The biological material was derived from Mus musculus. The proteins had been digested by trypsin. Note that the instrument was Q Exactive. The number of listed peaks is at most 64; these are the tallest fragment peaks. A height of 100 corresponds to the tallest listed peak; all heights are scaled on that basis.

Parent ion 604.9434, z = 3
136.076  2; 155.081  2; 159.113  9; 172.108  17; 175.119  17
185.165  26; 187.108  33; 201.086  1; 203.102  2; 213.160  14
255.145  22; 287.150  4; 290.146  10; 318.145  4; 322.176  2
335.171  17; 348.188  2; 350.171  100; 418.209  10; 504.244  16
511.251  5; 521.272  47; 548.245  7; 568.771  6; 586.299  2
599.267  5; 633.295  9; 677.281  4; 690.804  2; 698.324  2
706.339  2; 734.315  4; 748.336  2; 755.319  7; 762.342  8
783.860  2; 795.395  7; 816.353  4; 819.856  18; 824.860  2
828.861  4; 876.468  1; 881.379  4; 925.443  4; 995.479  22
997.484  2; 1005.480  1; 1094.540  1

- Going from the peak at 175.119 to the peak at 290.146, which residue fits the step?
  It works out to 115.027, which fits aspartate (D) (residue mass 115.027).

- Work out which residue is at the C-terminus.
  R (arginine).

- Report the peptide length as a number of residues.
  It contains 14 residues.

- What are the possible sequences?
  FREDEGFVREEEDR
Match confidence: very high, 99%

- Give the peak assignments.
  {"819.856": "b13^2", "175.119": "y1", "290.146": "y2", "633.295": "b10^2", "762.342": "b12^2", "548.245": "b4", "755.319": "y12^2", "568.771": "b9^2", "599.267": "precursor-17^3", "287.150": "b2-17", "677.281": "b5", "734.315": "b6", "816.353": "y6-17", "881.379": "b7", "690.804": "y11^2", "824.860": "y13-17^2"}

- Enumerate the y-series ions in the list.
  y1, y2, y11 and y12.

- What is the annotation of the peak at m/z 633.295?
  m/z 633.295 is identified as b10^2, representing the first 10 residues (FREDEGFVRE), charge 2+.